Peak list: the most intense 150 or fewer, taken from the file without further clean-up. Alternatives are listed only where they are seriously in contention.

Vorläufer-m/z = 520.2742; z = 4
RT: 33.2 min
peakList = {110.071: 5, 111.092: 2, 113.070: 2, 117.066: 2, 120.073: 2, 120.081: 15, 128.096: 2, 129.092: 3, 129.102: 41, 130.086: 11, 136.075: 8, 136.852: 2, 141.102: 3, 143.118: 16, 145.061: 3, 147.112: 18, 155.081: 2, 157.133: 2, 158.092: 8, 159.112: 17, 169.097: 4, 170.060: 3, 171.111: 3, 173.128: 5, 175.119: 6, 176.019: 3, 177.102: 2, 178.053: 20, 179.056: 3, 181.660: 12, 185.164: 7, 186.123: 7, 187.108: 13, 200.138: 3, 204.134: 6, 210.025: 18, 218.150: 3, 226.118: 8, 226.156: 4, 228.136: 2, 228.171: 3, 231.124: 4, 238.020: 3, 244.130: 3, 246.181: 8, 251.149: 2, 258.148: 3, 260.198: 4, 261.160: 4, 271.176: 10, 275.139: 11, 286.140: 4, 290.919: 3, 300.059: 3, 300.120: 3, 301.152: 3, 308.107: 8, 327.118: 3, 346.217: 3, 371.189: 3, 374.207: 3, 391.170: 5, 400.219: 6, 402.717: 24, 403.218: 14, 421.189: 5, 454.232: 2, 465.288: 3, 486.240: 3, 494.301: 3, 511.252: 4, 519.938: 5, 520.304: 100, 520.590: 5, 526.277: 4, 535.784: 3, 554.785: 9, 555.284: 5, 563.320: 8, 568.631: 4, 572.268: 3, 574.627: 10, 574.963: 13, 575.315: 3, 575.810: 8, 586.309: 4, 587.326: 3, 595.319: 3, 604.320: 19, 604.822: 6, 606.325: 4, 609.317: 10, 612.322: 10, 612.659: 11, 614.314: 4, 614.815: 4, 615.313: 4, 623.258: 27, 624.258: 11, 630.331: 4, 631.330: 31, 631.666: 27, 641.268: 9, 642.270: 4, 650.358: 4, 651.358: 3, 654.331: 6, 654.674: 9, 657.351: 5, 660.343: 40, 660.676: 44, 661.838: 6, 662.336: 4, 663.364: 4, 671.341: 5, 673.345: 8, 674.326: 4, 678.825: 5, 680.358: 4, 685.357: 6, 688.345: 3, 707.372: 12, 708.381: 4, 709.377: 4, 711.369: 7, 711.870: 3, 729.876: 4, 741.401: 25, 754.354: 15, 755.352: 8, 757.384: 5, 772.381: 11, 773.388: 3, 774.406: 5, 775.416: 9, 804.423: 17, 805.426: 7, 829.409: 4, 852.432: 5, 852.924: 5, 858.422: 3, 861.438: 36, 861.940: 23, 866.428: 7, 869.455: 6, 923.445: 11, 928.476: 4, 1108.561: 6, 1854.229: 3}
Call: VSGLGDKVDVGKDQE(+57.02)FTVK, 0.60 / VSGLGDKVDVGKD(+57.02)QEFTVK, 0.10 / something else, 0.30
Same sequence; the site is what is uncertain.
Annotation (best match): y18^3+ 13C at 660.68; y1-18 at 129.10; y18^3+ at 660.34; y15^2+ at 861.44; y17^3+ at 631.33; y17^3+ 13C at 631.67; y15^2+ 13C at 861.94; y10^2+ at 604.32; y1 at 147.11; a2 at 159.11; Imm-F at 120.08; y15^3+ 13C at 574.96; b2 at 187.11; y1-17 at 130.09; y16^3+ 13C at 612.66; y7 at 923.45; y16^3+ at 612.32; y15^3+ at 574.63; y9^2+ at 554.79; y13^2+ at 775.42; y2 at 246.18; b3-18 at 226.12; y12^2+ at 711.37; b16^2+ at 866.43; y11^2+ at 661.84; y9 at 1108.56; y10^2+ 13C at 604.82; internal GDKV at 400.22; y9^2+ 13C at 555.28; y15-18^2+ at 852.43; b7 at 657.35; y5 at 680.36; b2-18 at 169.10; internal LGD at 286.14; y8^2+ at 526.28; b6-18 at 511.25; y11^2+ 13C at 662.34; y12^2+ 13C at 711.87; y10-18^2+ at 595.32; internal VDVG at 371.19; internal GDK at 301.15; b3 at 244.13; y4 at 494.30; y2-18 at 228.17; internal GLG at 228.14

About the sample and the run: The sample derives from Mus musculus. Experimental condition: material: keratinocytes; genotype: Cre-inducible TurboID-MAP3K1 transgenic. Digestion enzyme: trypsin. These are HCD spectra acquired on Orbitrap Eclipse.